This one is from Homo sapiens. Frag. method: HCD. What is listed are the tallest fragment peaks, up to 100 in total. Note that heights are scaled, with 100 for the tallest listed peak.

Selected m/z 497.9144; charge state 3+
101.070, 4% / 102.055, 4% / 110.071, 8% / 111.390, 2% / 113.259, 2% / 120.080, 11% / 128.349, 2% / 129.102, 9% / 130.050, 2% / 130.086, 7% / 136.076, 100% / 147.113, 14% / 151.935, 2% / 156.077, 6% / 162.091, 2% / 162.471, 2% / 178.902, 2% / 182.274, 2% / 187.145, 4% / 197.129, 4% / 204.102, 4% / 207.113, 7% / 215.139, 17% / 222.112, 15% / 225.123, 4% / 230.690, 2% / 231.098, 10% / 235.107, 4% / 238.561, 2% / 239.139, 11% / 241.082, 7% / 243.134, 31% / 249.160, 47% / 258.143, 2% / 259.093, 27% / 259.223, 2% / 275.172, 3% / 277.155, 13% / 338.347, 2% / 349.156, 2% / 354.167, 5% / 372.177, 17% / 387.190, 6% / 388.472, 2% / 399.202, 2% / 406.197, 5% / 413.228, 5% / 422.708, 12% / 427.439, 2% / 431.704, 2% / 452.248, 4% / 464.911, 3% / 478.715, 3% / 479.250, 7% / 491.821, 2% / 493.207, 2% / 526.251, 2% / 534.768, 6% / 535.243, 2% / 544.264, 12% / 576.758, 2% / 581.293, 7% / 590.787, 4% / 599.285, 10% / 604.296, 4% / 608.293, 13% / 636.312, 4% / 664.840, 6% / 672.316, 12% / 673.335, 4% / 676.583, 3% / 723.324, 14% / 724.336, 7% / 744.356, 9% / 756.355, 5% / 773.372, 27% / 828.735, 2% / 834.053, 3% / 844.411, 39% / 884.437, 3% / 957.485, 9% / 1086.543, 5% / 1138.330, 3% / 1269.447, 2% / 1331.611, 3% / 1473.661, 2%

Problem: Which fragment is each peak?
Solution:
Q immonium	101.070
E immonium	102.055
H immonium	110.071
Y immonium	136.076
y1	156.077
internal LE-CO	215.139
internal LE-H2O	225.123
internal EE-CO	231.098
internal EE-H2O	241.082
internal LE	243.134
a2	249.160
internal EE	259.093
b2	277.155
internal LEE-H2O	354.167
internal LEE	372.177
y6(2+)	387.190
b3	406.197
y3	413.228
y7(2+)	422.708
y8(2+)	479.250
y4-H2O	526.251
y9-H2O(2+)	534.768
b4	535.243
y4	544.264
y10-H2O(2+)	599.285
y10(2+)	608.293
y11(2+)	664.840
y6	773.372
y7	844.411
y8	957.485
y9	1086.543

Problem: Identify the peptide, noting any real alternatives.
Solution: YLEEIATQMRTH (confidence 0.99)

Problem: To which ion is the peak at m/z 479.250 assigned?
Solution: m/z 479.250 corresponds to y8(2+), i.e. the last 8 residues (IATQMRTH), charge 2+.

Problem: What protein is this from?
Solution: ATP-dependent 6-phosphofructokinase, platelet type (PFKP, Q01813), residues 487 to 498.

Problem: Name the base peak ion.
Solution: Peak at m/z 136.076, assigned Y immonium: the immonium ion of tyrosine.

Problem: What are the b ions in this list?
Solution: b2, b3 and b4.